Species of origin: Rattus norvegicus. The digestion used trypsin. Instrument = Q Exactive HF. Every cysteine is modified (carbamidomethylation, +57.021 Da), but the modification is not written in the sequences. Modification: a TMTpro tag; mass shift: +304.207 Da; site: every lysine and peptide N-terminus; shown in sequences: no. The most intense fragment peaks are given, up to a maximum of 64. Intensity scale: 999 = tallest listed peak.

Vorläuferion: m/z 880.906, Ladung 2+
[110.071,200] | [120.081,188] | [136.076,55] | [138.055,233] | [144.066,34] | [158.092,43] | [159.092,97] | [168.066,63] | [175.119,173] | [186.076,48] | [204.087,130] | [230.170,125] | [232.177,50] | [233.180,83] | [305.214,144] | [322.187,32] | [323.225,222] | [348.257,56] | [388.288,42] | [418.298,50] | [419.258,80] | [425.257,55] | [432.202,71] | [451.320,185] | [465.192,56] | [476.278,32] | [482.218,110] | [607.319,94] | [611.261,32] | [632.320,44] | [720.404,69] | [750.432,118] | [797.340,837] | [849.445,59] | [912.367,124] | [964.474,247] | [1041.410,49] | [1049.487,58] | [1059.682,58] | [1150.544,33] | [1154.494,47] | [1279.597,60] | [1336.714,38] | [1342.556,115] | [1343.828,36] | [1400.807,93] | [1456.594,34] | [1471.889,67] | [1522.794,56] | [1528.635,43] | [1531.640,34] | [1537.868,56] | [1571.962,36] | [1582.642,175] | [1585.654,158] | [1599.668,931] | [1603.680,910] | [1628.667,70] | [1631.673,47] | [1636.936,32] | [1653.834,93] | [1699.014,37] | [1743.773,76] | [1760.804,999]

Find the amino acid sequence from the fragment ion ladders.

The precursor, m/z 880.906 with charge state 2+, has neutral mass 1759.797 Da.

The y ladder begins at 19.018 (water plus a proton) and is read from the C-terminus:
y1 175.119: +156.101 = R
y2 322.187: +147.068 = F
y3 482.218: +160.031 = C(+57.02)
y4 611.261: +129.043 = E
y5 797.340: +186.079 = W
y6 912.367: +115.027 = D
y7 1041.410: +129.043 = E
y8 1154.494: +113.084 = L/I
y10 1342.556: +188.062 = possibly G + M, or S + T
From: last y ion; to: whole peptide (MH+); difference: 418.25 = N with the terminal +304.21

b series read N-terminus first; origin at a proton (1.007):
b1 419.258: +418.251 = N with the terminal +304.21
b2 476.278: +57.020 = G
b3 607.319: +131.041 = M
b4 720.404: +113.085 = L/I
b5 849.445: +129.041 = E
b6 964.474: +115.029 = D
b7 1150.544: +186.070 = W
b8 1279.597: +129.053 = E
Remaining mass between the last b ion and MH+ - H2O: 463.20 = a gap that this step does not resolve

So the match is NGMIEDWECFR, and its mass works out to 1759.798 Da. Caveat: nothing in these steps tells L from I.

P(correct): 0.99
Identified fragments:
- 120.081: imm(F)
- 158.092: y1-NH3
- 159.092: imm(W)
- 175.119: y1
- 305.214: tag ion
- 322.187: y2
- 419.258: b1
- 465.192: y3-NH3
- 476.278: b2
- 482.218: y3
- 607.319: b3
- 611.261: y4
- 720.404: b4
- 797.340: y5
- 849.445: b5
- 912.367: y6
- 964.474: b6
- 1041.410: y7
- 1150.544: b7
- 1154.494: y8
- 1279.597: b8
- 1342.556: y10
- 1760.804: precursor